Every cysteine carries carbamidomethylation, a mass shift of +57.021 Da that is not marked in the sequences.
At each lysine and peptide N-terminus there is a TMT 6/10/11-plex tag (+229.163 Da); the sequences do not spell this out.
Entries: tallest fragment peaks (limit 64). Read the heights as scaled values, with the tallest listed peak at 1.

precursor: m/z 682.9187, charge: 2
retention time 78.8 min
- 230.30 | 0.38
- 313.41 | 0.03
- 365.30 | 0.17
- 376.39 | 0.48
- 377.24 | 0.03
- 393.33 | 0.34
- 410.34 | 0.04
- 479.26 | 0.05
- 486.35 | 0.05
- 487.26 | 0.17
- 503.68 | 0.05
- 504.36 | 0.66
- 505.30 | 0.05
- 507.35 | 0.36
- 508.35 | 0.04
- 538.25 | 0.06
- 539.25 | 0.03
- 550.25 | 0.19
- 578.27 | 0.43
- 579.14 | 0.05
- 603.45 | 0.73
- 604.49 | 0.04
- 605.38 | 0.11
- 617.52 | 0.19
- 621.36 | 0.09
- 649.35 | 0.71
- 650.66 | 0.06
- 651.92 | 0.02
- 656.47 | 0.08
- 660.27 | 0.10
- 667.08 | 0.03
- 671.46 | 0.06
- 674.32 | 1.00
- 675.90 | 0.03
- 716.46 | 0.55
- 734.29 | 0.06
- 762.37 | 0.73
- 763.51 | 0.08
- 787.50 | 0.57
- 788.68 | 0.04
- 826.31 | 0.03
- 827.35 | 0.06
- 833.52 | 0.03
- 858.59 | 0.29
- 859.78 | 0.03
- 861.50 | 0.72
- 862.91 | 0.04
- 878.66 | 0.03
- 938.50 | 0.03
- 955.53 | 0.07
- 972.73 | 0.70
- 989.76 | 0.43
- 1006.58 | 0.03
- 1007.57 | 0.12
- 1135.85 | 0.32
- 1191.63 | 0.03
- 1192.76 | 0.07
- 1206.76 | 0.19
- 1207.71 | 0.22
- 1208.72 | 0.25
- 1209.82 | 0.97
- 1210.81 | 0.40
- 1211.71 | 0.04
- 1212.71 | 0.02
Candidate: YNAALVQK (0.99)
Modifications: only the fixed ones | Theoretical neutral mass: 1363.8229 Da | Explained intensity: 70% | Backbone bonds with an ion: 7 of 7 | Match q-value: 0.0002 | Protein match: Coatomer subunit beta' (PAPYR_10407, A0ABQ9YMM1) | Taxon: Paratrimastix pyriformis | Observed mass: 1363.823 Da | Residues whose order the peaks leave open: none
What each peak is: 376.39 -> y1 +K, 504.36 -> y2 +Q, 603.45 -> y3 +V, 716.46 -> y4 +L, 787.50 -> y5 +A, 858.59 -> y6 +A, 972.73 -> y7 +N, 393.33 -> b1 +Y, 507.35 -> b2 +N, 578.27 -> b3 +A, 649.35 -> b4 +A, 762.37 -> b5 +L, 861.50 -> b6 +V, 989.76 -> b7 +Q, 486.35 -> y2-18, 955.53 -> y7-17, 365.30 -> a1, 479.26 -> a2, 550.25 -> a3, 621.36 -> a4, 833.52 -> a6, 487.26 -> y2-17 or y7(2+), 674.32 -> parent-18(2+), 377.24 -> y1 M+1, 505.30 -> y2 M+1, 508.35 -> b2 M+1, 579.14 -> b3 M+1, 604.49 -> y3 M+1, 763.51 -> b5 M+1, 788.68 -> y5 M+1, 859.78 -> y6 M+1

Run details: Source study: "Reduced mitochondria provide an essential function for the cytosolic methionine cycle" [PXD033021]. The sample was sourced from Paratrimastix pyriformis. Conditions of this sample: material: cells; tmt channels: differential centrifugation subcellular fractions (LOPIT). For digestion, trypsin was used. Acquired on Orbitrap Fusion with CID. Fragment m/z values are accurate only to about 0.5.